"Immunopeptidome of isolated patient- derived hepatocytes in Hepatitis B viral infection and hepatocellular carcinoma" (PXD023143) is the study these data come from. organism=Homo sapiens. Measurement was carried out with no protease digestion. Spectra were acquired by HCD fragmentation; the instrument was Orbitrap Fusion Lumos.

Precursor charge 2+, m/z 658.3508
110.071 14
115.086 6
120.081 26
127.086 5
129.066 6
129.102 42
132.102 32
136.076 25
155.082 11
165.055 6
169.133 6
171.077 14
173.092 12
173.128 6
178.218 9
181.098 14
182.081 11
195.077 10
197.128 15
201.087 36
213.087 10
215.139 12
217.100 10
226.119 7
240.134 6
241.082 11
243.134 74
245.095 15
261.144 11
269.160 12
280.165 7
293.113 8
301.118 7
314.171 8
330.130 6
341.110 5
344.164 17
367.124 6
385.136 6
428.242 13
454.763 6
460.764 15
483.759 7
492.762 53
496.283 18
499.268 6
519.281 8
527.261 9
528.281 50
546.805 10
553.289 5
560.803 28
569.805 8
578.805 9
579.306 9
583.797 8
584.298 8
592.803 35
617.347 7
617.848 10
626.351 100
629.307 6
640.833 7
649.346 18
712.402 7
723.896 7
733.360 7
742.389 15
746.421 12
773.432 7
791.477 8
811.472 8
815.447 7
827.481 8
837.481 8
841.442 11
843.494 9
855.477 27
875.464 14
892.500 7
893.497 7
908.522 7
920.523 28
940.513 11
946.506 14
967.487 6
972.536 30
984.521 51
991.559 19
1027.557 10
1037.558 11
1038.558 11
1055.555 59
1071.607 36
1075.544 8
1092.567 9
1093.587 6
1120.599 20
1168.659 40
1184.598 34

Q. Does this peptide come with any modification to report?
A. Modified: yes (oxidation on M1).

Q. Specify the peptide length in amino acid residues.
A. It contains 11 residues.

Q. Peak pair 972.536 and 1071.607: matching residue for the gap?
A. The gap amounts to 99.071; the matching residue is valine (V) at residue mass 99.068.

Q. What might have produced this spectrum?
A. M[Oxidation]PVERILEAEL
ID confidence: very strong, 99%

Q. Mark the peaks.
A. 132.102 is y1, 261.144 is y2, 843.494 is y7, 972.536 is y8, 1071.607 is y9, 1168.659 is y10, 245.095 is b2, 344.164 is b3, 629.307 is b5, 742.389 is b6, 855.477 is b7, 428.242 is b7^2, 984.521 is b8, 492.762 is b8^2, 1055.555 is b9, 528.281 is b9^2, 1184.598 is b10, 592.803 is b10^2, 243.134 is y2-H2O, 314.171 is y3-H2O, 181.098 is b2-CH4SO, 280.165 is b3-CH4SO, 791.477 is b7-CH4SO, 920.523 is b8-CH4SO, 967.487 is b8-NH3, 483.759 is b8-H2O^2, 991.559 is b9-CH4SO, 519.281 is b9-H2O^2, 1120.599 is b10-CH4SO, 583.797 is b10-H2O^2, 217.100 is a2, 827.481 is a7, 1027.557 is a9, 626.351 is p-CH4SO^2, 649.346 is p-H2O^2, 169.133 is internal PV-CO, 173.092 is internal EA-CO, 197.128 is internal PV, 201.087 is internal EA, 330.130 is internal EAE, 584.298 is b10-H2O^2 iso1